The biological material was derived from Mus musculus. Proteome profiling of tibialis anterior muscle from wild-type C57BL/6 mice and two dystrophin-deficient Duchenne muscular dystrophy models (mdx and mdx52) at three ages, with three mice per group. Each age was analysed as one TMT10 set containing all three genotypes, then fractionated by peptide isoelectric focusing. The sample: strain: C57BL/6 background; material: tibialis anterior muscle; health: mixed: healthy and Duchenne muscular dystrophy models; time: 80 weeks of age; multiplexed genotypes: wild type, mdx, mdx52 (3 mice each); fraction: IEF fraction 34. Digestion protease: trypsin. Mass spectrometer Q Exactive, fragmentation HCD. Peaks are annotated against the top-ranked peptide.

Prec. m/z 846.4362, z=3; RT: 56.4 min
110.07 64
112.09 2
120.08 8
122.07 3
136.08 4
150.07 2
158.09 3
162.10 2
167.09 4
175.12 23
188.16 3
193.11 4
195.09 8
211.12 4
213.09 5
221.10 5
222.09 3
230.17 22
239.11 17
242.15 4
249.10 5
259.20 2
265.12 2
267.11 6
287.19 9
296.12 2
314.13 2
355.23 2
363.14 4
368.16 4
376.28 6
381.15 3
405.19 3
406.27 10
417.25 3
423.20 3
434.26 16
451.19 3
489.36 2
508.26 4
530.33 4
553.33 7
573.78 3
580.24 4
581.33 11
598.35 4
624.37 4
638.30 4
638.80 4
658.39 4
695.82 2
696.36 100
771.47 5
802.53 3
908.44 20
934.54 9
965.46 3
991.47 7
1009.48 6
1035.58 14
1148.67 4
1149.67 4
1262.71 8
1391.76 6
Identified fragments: 175.12 = y1 | 417.25 = y3 | 530.33 = y4 | 658.39 = y5 | 771.47 = y6 | 934.54 = y7 | 1035.58 = y8 | 1148.67 = y9 | 1262.71 = y10 | 1391.76 = y11 | 287.19 = b1 | 434.26 = b2 | 581.33 = b3 | 696.36 = b4 | 908.44 = b6 | 1009.48 = b7 | 573.78 = b8 2+ | 638.30 = b9 2+ | 158.09 = y1-NH3 | 991.47 = b7-H2O | 259.20 = a1 | 406.27 = a2 | 553.33 = a3 | 211.12 = internal TH-CO | 213.09 = internal DP | 221.10 = internal TH-H2O | 239.11 = internal TH | 242.15 = internal LQ | 249.10 = internal HE-H2O | 265.12 = internal TY | 267.11 = internal HE | 296.12 = internal PN[Deamidated]T-H2O | 314.13 = internal PN[Deamidated]T | 355.23 = internal LQL | 363.14 = internal HEN-H2O | 368.16 = internal THE | 381.15 = internal HEN | 451.19 = internal PN[Deamidated]TH | 580.24 = internal PN[Deamidated]THE | 110.07 = imm H | 112.09 = imm R-NH3 | 120.08 = imm F | 136.08 = imm Y | 230.17 = cleaved tag | 638.80 = b9 2+ M+1 | 1149.67 = y9 M+1
Best candidate: [TMT6plex]-GFFDPN[Deamidated]THENLTYLQLLER
Confidence in the match: 0.98
Modifications: a TMT 6/10/11-plex tag on the N-terminus and deamidation on N6 | Calculated monoisotopic mass: 2536.2801 Da | Precursor error: +2.6 ppm | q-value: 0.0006 | Measured neutral mass: 2536.287 Da